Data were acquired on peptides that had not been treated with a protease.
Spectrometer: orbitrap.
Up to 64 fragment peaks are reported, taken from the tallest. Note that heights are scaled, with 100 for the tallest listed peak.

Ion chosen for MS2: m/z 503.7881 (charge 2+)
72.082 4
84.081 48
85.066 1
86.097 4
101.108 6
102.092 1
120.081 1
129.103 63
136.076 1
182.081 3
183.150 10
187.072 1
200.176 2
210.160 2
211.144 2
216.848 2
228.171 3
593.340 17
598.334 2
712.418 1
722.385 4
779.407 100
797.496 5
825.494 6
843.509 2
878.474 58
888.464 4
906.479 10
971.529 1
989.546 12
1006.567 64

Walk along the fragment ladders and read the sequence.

Charge 2+ and m/z 503.7881 put the neutral mass of the precursor at 1005.562 Da.

From the C-terminus, the y series, with water plus one proton (19.018) as its origin:
y1 182.081: +163.063 = Y
y(n) 593.340: +411.259 = an unread stretch
y(n) 722.385: +129.045 = E
y(n) 779.407: +57.022 = G
y(n) 878.474: +99.067 = V
Gap between the last y ion and the whole peptide (MH+): 128.09 = K

Stepping through the b ions from the N-terminus, beginning from a proton (1.007):
b2 228.171: +227.164 = a gap that fits K + V (order open)
b(n) 712.418: +484.247 = an unread stretch
b(n) 825.494: +113.076 = L/I
Whole peptide (MH+, less water) minus the last b ion: 163.06 = Y

Joining the ladders at b 712.418 and y 593.340: 298.18 = an unread stretch

Together the steps give KVGE[gap 298.18]LY, with each open stretch written as its mass. L = Leu or Ile.

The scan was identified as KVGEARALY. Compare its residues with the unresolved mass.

ARA weighs 298.175, for the gap of 298.18.
Total: 1005.561 Da calculated, 1005.562 Da from the precursor.

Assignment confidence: 99%
Peak identities: 182.081 is y1, 593.340 is y5, 722.385 is y6, 779.407 is y7, 878.474 is y8, 228.171 is b2, 712.418 is b7, 825.494 is b8, 210.160 is b2-H2O, 211.144 is b2-NH3, 101.108 is a1, 200.176 is a2, 797.496 is a8, 1006.567 is p, 187.072 is int. GE, 72.082 is V immonium, 84.081 is K-NH3 immonium, 86.097 is L/I immonium, 136.076 is Y immonium